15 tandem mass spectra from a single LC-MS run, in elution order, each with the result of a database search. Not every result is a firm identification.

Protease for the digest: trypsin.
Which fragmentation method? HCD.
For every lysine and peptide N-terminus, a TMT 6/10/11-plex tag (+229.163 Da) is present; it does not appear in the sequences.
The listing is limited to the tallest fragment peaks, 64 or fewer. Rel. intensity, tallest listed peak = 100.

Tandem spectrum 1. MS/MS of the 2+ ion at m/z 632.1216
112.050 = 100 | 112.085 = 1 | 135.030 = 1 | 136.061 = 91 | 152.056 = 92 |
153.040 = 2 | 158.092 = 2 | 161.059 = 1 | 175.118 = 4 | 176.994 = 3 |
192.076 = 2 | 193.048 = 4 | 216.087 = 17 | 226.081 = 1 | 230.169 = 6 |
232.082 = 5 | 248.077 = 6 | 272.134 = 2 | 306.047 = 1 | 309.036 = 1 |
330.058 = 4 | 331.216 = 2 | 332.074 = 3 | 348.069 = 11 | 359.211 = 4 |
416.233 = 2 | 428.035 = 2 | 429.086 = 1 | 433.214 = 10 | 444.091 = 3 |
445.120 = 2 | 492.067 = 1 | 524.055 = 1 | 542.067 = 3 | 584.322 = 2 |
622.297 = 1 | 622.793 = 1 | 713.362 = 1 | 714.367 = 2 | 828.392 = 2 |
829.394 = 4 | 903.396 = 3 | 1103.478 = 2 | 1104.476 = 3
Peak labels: nothing assigned
Potential peptides: not identified

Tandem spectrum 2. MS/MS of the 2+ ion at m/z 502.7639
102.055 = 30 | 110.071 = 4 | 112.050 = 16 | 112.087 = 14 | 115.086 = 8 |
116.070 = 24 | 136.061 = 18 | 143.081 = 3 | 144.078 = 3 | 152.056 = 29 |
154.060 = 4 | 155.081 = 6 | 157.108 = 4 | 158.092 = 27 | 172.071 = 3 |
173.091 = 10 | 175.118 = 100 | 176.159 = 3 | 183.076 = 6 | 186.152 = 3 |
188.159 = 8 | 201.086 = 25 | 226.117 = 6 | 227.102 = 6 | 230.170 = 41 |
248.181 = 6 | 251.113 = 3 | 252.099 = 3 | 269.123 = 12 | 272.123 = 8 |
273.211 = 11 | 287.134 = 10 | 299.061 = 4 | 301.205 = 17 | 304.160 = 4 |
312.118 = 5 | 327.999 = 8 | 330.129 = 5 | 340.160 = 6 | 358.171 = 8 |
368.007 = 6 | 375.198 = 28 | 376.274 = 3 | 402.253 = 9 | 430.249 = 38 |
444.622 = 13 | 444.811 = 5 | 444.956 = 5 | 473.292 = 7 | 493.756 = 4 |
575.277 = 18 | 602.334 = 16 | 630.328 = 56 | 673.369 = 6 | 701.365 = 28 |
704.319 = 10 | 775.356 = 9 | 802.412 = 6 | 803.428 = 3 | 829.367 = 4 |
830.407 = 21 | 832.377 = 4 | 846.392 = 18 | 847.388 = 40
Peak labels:
ion	m/z
imm E	102.055
imm R-NH3	112.087
y_1-H2O+	157.108
y_1-NH3+	158.092
int(EA-CO)	173.091
y_1+	175.118
int(EA-H2O)	183.076
int(EA)	201.086
tag ion	230.170
int(AEA)	272.123
a_1+	273.211
y_2-NH3+	287.134
b_1+	301.205
y_2+	304.160
int(EAE-H2O)	312.118
int(EAE)	330.129
y_3-NH3+	358.171
y_3+	375.198
a_2+	402.253
b_2+	430.249
a_3+	473.292
prec-H2O++	493.756
y_5+	575.277
a_4+	602.334
b_4+	630.328
a_5+	673.369
b_5+	701.365
y_6+	704.319
a_6+	802.412
b_6+	830.407
Potential peptides: {"AEAEAER": "65%"}

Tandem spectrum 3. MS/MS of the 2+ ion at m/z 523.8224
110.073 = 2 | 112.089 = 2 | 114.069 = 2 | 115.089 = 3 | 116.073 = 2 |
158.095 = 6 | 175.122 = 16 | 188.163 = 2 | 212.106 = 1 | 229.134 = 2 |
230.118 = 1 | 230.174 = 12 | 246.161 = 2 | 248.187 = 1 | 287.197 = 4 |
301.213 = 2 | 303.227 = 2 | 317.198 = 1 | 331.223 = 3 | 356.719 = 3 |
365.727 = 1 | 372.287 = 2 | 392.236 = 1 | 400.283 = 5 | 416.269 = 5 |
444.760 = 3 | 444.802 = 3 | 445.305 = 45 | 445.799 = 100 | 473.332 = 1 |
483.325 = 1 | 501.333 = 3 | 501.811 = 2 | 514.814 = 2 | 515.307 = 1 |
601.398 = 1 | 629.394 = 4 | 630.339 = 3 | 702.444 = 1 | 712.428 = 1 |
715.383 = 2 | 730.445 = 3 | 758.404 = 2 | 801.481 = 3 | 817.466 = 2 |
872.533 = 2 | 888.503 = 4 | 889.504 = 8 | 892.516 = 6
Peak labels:
ion	m/z
imm R-NH3	112.089
y_1-NH3+	158.095
y_1+	175.122
y_2-NH3+	229.134
tag ion	230.174
y_2+	246.161
b_1+	287.197
y_3+	317.198
a_2+	372.287
b_2+	400.283
a_3+	473.332
b_3-H2O+	483.325
b_3+	501.333
prec-H2O++	514.814
prec-NH3++	515.307
a_4+	601.398
b_4+	629.394
a_5+	702.444
b_5-H2O+	712.428
b_5+	730.445
b_6+	801.481
Potential peptides: {"GLTQTAAR": "90%"}

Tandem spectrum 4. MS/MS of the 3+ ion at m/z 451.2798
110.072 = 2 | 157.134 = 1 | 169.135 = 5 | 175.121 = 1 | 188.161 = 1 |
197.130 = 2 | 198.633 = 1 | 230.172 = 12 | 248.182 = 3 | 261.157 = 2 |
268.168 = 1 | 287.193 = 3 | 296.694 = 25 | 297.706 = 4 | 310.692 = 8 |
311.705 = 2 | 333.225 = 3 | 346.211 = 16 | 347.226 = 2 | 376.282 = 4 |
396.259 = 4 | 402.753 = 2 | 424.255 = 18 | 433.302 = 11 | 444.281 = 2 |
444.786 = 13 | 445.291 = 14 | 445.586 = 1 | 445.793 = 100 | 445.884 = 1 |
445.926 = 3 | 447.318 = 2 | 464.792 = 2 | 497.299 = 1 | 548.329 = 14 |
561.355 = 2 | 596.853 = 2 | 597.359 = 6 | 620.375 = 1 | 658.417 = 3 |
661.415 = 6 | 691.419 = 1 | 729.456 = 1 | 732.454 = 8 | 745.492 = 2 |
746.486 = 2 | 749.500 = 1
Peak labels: nothing assigned
Potential peptides: unassigned

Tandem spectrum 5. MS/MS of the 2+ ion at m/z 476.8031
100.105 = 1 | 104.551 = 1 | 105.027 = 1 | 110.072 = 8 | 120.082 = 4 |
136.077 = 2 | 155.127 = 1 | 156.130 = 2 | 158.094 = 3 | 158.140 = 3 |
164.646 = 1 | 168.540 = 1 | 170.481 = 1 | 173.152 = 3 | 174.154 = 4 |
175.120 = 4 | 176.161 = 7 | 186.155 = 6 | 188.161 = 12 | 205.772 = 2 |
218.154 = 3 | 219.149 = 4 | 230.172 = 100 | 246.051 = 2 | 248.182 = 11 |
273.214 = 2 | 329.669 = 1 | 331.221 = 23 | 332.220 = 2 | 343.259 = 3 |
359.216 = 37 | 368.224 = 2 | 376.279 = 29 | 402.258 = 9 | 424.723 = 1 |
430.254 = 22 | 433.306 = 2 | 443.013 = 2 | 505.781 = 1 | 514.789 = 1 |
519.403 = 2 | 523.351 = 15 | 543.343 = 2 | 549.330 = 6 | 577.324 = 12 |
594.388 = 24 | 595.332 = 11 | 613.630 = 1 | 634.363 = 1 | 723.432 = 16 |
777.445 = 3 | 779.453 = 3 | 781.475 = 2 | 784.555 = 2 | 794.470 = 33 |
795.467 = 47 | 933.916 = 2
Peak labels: nothing assigned
Potential peptides: none found

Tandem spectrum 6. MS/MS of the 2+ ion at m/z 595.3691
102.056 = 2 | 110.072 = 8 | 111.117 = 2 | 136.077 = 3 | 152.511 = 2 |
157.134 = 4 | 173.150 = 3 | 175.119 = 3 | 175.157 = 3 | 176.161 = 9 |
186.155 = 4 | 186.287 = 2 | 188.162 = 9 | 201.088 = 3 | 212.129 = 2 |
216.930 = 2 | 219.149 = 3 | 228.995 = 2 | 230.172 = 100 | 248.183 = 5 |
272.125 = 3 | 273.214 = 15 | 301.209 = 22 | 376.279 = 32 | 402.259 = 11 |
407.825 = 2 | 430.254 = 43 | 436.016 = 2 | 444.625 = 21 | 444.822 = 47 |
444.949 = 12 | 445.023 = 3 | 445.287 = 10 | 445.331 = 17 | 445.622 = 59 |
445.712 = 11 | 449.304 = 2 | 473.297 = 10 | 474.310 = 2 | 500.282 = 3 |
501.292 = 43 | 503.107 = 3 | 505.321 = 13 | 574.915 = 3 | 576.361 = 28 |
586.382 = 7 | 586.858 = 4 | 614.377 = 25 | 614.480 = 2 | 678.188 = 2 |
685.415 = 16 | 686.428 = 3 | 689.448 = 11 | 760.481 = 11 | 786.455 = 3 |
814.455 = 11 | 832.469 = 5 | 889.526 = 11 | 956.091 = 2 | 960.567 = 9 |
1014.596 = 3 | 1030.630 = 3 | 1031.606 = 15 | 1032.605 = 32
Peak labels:
ion	m/z
imm E	102.056
int(EA)	201.088
tag ion	230.172
a_1+	273.214
b_1+	301.209
y_1+	376.279
a_2+	402.259
b_2+	430.254
a_3+	473.297
b_3+	501.292
y_2+	505.321
y_3+	576.361
a_4+	586.382
prec-NH3++	586.858
b_4+	614.377
b_5+	685.415
y_4+	689.448
y_5+	760.481
b_6+	814.455
y_6+	889.526
Potential peptides: {"AEAIAEK": "90%"}

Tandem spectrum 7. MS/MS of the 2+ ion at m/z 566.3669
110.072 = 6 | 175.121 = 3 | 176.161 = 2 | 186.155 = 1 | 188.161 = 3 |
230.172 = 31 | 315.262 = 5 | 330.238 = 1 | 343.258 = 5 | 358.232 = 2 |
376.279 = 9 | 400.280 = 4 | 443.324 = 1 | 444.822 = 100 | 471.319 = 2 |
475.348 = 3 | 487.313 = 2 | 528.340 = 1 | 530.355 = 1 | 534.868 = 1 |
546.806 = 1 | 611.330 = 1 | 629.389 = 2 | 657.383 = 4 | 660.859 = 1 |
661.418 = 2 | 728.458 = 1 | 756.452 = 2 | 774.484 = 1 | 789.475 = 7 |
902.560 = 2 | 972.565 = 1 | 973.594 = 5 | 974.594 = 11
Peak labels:
ion	m/z
tag ion	230.172
a_1+	315.262
b_1+	343.258
y_1+	376.279
b_2+	400.280
a_3+	443.324
b_3+	471.319
y_2+	475.348
b_4+	528.340
a_5+	629.389
b_5+	657.383
y_4+	661.418
a_6+	728.458
b_6+	756.452
y_6+	789.475
Potential peptides: {"IGAGEVK": "90%"}

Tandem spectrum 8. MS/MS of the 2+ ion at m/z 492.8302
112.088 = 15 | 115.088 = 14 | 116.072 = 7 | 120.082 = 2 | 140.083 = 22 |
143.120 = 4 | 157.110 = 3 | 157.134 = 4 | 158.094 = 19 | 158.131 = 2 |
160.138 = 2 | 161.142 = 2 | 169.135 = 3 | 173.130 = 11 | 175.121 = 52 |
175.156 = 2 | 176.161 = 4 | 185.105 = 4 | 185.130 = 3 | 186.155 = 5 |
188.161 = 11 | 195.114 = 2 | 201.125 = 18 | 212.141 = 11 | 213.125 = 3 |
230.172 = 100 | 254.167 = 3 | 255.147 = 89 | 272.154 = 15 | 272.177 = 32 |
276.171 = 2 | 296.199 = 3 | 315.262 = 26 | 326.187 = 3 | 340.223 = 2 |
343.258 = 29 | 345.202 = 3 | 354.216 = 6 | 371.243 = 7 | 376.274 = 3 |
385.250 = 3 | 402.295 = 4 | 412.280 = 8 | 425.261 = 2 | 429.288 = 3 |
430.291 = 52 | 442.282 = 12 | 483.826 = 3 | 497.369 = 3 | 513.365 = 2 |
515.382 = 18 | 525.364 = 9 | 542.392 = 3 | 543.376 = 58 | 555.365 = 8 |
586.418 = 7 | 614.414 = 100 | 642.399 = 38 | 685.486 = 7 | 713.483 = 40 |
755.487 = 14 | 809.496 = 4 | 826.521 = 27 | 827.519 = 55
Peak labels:
ion	m/z
imm R-NH3	112.088
y_1-H2O+	157.110
y_1-NH3+	158.094
int(SL-CO)	173.130
y_1+	175.121
int(SL)	201.125
tag ion	230.172
y_2-NH3+	255.147
y_2+	272.177
a_1+	315.262
b_1+	343.258
a_2+	402.295
b_2-H2O+	412.280
b_2+	430.291
y_4+	442.282
prec-H2O++	483.826
a_3+	515.382
b_3-H2O+	525.364
b_3+	543.376
y_5+	555.365
y_6+	642.399
a_5+	685.486
b_5+	713.483
Potential peptides: {"ISLGLPR": "40%", "SILGLPR": "35%"}
These differ by one swap of neighbours.

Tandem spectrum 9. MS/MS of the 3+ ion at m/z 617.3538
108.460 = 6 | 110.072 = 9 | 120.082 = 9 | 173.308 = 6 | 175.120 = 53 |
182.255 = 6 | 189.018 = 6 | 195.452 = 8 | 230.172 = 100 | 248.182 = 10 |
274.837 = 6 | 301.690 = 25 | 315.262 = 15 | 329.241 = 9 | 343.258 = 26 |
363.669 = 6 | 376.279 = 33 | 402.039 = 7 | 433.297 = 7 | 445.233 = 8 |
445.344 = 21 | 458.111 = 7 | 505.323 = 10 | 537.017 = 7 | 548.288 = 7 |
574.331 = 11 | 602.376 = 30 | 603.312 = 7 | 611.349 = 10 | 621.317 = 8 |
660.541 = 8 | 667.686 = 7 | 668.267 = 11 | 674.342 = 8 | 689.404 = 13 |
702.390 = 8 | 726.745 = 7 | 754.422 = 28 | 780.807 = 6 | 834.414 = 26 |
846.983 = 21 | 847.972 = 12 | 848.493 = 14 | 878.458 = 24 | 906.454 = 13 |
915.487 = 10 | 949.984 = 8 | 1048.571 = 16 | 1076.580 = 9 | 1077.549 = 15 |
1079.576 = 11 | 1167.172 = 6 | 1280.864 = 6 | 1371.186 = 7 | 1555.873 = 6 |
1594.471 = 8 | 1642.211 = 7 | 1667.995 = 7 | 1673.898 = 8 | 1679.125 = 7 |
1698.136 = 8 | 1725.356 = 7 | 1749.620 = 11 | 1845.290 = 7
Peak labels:
ion	m/z
imm F	120.082
tag ion	230.172
y_3++	301.690
y_1+	376.279
y_2+	505.323
y_3+	602.376
b_3-H2O+	603.312
prec-H2O+++	611.349
b_3+	621.317
y_4+	689.404
b_6+	878.458
b_8+	1048.571
Potential peptides: {"DFELSGIGLSPEK": "90%"}

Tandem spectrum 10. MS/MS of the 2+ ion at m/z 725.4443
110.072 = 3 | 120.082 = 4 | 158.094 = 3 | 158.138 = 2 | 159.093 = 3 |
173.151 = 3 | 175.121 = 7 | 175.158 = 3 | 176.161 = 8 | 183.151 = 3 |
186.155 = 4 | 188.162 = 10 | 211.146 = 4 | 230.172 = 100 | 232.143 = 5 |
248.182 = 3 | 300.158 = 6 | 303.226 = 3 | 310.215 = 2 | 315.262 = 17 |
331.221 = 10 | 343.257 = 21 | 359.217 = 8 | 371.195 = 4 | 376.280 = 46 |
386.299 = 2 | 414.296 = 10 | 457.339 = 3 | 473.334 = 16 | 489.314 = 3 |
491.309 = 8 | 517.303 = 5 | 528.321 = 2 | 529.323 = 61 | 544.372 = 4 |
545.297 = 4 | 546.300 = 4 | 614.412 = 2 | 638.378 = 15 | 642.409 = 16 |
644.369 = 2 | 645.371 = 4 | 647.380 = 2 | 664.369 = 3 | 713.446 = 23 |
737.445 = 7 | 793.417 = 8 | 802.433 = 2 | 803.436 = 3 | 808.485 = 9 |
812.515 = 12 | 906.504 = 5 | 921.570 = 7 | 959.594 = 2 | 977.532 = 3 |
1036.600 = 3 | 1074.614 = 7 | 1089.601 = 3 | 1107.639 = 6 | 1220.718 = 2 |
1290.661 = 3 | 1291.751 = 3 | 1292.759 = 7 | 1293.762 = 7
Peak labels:
ion	m/z
imm F	120.082
imm W	159.093
tag ion	230.172
a_1+	303.226
b_1+	331.221
y_1+	376.280
y_2+	473.334
b_2+	517.303
y_3+	544.372
b_3+	664.369
b_4+	793.417
b_5+	906.504
b_6+	977.532
Potential peptides: {"TWFELAPK": "85%"}

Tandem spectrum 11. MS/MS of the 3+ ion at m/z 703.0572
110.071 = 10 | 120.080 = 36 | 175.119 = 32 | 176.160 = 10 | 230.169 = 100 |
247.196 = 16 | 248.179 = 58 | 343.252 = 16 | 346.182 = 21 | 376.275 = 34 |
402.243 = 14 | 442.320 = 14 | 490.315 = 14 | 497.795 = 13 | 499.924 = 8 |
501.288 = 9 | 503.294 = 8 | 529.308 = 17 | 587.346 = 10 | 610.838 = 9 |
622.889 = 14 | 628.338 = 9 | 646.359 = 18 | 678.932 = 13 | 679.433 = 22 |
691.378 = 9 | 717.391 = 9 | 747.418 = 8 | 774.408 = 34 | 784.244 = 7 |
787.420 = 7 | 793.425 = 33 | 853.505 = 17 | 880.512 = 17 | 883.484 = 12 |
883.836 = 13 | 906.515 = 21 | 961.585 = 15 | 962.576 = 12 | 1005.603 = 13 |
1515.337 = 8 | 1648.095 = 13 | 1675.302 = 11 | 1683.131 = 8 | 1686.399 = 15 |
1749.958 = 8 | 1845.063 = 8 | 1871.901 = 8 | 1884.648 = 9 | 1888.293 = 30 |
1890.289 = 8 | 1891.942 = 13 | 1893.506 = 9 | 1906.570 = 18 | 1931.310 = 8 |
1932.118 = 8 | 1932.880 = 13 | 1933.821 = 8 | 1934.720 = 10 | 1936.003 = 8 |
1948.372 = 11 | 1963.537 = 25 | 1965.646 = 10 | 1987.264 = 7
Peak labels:
ion	m/z
imm F	120.080
y_1+	175.119
tag ion	230.169
y_4+	402.243
b_4-H2O+	628.338
b_4+	646.359
y_7+	717.391
y_8+	774.408
b_5+	793.425
b_6+	906.515
Potential peptides: {"DLTSFIVNTLGVTDVGAR": "85%"}

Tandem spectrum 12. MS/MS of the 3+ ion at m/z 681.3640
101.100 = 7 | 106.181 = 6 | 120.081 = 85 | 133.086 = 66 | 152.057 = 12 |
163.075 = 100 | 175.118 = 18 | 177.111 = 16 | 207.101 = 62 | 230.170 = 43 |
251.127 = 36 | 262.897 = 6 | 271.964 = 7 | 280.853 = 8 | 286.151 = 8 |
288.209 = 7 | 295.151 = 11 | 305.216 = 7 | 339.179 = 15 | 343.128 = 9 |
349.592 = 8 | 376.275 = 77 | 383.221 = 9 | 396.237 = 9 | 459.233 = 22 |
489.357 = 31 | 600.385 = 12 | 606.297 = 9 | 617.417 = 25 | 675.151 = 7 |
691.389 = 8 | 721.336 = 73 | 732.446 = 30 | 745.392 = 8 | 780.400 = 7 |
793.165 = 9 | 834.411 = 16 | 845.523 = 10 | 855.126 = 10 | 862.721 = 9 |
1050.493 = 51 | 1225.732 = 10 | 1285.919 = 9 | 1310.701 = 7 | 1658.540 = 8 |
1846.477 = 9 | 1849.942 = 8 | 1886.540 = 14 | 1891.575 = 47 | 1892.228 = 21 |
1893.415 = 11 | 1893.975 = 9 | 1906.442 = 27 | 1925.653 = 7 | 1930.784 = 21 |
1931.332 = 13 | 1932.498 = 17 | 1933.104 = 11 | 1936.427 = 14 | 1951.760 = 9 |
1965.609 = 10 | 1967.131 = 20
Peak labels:
ion	m/z
imm F	120.081
tag ion	230.170
y_1+	376.275
b_3+	459.233
y_2+	489.357
y_3-NH3+	600.385
b_4+	606.297
y_3+	617.417
b_5+	721.336
y_4+	732.446
b_6+	834.411
y_5+	845.523
b_8+	1050.493
Potential peptides: {"GDGFDLTDFLDQLK": "90%"}

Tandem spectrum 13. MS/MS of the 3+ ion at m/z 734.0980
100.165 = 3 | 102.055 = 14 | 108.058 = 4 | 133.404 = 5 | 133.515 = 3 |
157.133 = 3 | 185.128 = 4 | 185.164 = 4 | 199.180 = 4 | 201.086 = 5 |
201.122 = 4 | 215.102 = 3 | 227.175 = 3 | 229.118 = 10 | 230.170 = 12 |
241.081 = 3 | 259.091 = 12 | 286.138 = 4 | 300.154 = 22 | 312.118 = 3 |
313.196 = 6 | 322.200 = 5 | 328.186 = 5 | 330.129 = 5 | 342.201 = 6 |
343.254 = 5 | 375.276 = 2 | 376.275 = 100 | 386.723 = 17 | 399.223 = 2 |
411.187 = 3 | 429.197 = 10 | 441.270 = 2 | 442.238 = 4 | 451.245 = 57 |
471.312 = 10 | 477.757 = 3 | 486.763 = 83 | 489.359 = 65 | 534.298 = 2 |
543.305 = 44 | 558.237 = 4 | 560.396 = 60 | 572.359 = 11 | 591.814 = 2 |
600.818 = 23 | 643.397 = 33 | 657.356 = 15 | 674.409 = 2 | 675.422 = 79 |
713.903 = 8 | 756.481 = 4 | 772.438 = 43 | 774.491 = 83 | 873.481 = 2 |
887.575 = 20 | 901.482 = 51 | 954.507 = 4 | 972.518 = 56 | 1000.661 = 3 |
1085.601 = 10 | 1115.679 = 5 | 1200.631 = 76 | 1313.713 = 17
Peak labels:
ion	m/z
tag ion	230.170
int(IDG)	286.138
y_4-H2O++	322.200
int(IID)	342.201
y_1+	376.275
int(IIDG)	399.223
y_2+	489.359
y_4-H2O+	643.397
y_5-H2O+	756.481
y_5+	774.491
y_6+	887.575
y_7+	1000.661
Potential peptides: {"M(+15.99)VTVYPTYIIIDGIK": "70%"}

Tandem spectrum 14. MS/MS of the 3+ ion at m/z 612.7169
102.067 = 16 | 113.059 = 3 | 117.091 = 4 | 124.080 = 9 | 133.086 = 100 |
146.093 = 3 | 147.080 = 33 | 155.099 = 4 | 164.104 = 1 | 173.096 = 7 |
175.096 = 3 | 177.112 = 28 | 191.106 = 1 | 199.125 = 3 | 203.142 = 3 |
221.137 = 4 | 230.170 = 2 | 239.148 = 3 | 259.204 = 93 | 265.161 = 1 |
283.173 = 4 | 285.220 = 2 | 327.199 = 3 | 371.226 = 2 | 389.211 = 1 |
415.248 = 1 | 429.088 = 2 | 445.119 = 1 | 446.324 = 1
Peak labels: nothing assigned
Potential peptides: none found

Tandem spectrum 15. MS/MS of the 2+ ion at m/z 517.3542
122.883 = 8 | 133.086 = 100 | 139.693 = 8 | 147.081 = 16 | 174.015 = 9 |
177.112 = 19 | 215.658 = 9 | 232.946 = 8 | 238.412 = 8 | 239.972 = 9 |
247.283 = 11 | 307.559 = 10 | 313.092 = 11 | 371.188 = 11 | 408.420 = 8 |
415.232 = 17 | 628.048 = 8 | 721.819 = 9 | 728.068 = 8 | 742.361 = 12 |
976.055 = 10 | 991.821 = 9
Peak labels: nothing assigned
Potential peptides: not identified